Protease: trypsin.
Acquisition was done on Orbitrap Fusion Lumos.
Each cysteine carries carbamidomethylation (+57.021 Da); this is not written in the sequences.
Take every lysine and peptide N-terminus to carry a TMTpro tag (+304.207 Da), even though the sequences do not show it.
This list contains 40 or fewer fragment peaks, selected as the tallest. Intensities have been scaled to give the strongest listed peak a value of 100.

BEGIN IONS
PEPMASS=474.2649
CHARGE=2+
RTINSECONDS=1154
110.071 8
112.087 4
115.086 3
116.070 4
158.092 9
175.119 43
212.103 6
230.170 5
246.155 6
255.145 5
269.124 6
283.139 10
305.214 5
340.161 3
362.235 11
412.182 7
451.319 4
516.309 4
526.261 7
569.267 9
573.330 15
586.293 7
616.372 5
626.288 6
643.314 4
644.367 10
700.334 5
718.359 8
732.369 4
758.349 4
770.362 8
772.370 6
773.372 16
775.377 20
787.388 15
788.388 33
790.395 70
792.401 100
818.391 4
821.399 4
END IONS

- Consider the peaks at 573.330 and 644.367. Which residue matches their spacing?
  The gap amounts to 71.037; the matching residue is alanine (A) at residue mass 71.037.

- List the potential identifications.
  GPGGAER
Estimated confidence: firm

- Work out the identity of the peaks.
  175.119 y1, 573.330 b4, 362.235 b1, 644.367 b5, 283.139 int PGGA, 569.267 y6-NH3, 158.092 y1-NH3, 586.293 y6, 412.182 int PGGAE, 212.103 int PGG, 616.372 a5, 305.214 whole tag, 516.309 b3, 112.087 imm. R-NH3

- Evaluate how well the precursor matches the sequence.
  m/z calculated: 474.2651. Resulting error: -0.5 ppm.

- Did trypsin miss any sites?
  No.

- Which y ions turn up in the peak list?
  y1 and y6.

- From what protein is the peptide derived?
  Deoxynucleotidyltransferase terminal-interacting protein 1 (Dnttip1, Q99LB0), residues 12 to 18.